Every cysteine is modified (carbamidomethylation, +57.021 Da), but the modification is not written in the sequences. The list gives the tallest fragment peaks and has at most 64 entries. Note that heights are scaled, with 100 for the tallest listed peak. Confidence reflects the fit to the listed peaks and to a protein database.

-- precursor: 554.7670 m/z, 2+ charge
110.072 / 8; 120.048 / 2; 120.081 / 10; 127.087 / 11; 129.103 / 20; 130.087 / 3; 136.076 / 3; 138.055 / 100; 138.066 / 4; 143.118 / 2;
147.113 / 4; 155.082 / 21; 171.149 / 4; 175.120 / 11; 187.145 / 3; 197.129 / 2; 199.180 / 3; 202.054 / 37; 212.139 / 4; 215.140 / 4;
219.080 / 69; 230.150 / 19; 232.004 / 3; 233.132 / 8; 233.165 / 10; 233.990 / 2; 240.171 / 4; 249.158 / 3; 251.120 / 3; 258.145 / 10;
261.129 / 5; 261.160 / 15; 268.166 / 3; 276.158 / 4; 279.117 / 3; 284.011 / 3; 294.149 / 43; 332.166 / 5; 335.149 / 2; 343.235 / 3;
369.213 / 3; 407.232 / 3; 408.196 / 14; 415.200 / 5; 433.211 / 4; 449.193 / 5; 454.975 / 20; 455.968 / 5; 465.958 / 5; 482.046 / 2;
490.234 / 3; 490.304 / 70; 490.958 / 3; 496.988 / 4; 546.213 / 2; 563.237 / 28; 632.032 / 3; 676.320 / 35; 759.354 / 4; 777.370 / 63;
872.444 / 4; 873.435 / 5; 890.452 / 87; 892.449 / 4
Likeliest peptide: AM[Oxidation]LTLNNCR
Probability: 99%
Modifications: oxidation on M2
Calculated monoisotopic mass: 1107.5165 Da
Precursor error: +2.7 ppm
Cleavages seen: 7 of 8
Residues the ladder does not order: A1-M2
Fragment ions:
110.072 / 8 = unassigned; 120.048 / 2 = unassigned; 120.081 / 10 = unassigned; 127.087 / 11 = unassigned; 129.103 / 20 = unassigned; 130.087 / 3 = unassigned; 136.076 / 3 = unassigned; 138.055 / 100 = unassigned; 138.066 / 4 = unassigned; 143.118 / 2 = unassigned;
147.113 / 4 = unassigned; 155.082 / 21 = b2-CH4SO; 171.149 / 4 = unassigned; 175.120 / 11 = y1; 187.145 / 3 = unassigned; 197.129 / 2 = unassigned; 199.180 / 3 = unassigned; 202.054 / 37 = unassigned; 212.139 / 4 = unassigned; 215.140 / 4 = unassigned;
219.080 / 69 = b2; 230.150 / 19 = unassigned; 232.004 / 3 = unassigned; 233.132 / 8 = unassigned; 233.165 / 10 = unassigned; 233.990 / 2 = unassigned; 240.171 / 4 = unassigned; 249.158 / 3 = unassigned; 251.120 / 3 = unassigned; 258.145 / 10 = unassigned;
261.129 / 5 = unassigned; 261.160 / 15 = unassigned; 268.166 / 3 = b3-CH4SO; 276.158 / 4 = unassigned; 279.117 / 3 = unassigned; 284.011 / 3 = unassigned; 294.149 / 43 = unassigned; 332.166 / 5 = b3; 335.149 / 2 = y2; 343.235 / 3 = unassigned;
369.213 / 3 = b4-CH4SO; 407.232 / 3 = unassigned; 408.196 / 14 = unassigned; 415.200 / 5 = b4-H2O; 433.211 / 4 = b4; 449.193 / 5 = y3; 454.975 / 20 = unassigned; 455.968 / 5 = unassigned; 465.958 / 5 = unassigned; 482.046 / 2 = unassigned;
490.234 / 3 = unassigned; 490.304 / 70 = unassigned; 490.958 / 3 = unassigned; 496.988 / 4 = unassigned; 546.213 / 2 = y4-NH3; 563.237 / 28 = y4; 632.032 / 3 = unassigned; 676.320 / 35 = y5; 759.354 / 4 = y6-H2O; 777.370 / 63 = y6;
872.444 / 4 = y7-H2O; 873.435 / 5 = y7-NH3; 890.452 / 87 = y7; 892.449 / 4 = unassigned

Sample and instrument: Biological source: Homo sapiens. Protein cleavage by trypsin. Fragmentation = HCD.